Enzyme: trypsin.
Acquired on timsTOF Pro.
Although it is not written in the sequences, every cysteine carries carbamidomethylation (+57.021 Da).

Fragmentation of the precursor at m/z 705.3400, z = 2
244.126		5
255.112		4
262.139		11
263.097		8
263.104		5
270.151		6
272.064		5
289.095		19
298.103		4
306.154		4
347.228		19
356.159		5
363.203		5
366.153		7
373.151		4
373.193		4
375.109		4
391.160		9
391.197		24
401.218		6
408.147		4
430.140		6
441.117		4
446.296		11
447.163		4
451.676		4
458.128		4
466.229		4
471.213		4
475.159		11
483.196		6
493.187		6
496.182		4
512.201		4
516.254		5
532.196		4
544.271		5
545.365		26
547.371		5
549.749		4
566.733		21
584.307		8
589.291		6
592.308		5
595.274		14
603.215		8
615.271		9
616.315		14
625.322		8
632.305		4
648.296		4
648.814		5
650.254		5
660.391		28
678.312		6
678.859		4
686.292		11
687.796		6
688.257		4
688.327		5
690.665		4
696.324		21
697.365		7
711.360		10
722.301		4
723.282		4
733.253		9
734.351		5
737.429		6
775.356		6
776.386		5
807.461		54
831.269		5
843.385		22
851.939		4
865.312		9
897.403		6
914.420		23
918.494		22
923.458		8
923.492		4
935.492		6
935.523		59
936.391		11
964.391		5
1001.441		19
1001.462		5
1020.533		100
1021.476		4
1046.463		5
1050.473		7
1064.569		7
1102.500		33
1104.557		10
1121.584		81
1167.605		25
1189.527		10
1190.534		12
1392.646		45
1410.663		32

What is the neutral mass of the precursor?
With 1.00728 as the proton mass, (m/z − 1.00728) × 2 = 1408.665 Da.

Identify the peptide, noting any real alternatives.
{"CQGEQFDVVSIK": "very high"}

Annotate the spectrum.
  289.095 b2
  347.228 y3
  391.160 internal-QFD
  446.296 y4
  447.163 a4
  458.128 b4-NH3
  475.159 b4
  545.365 y5
  603.215 b5
  616.315 y11-H2O++
  625.322 y11++
  660.391 y6
  733.253 b6-NH3
  807.461 y7
  865.312 b7
  918.494 y8-NH3
  935.523 y8
  936.391 a8
  964.391 b8
  1064.569 y9
  1104.557 y10-NH3
  1121.584 y10

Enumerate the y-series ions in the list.
y3, y4, y5, y6, y7, y8, y9, y10 and y11.

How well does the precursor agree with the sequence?
theoretical_mz=705.3401; error=-0.2 ppm.

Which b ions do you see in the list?
b2, b4, b5, b7 and b8.

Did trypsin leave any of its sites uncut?
It has none.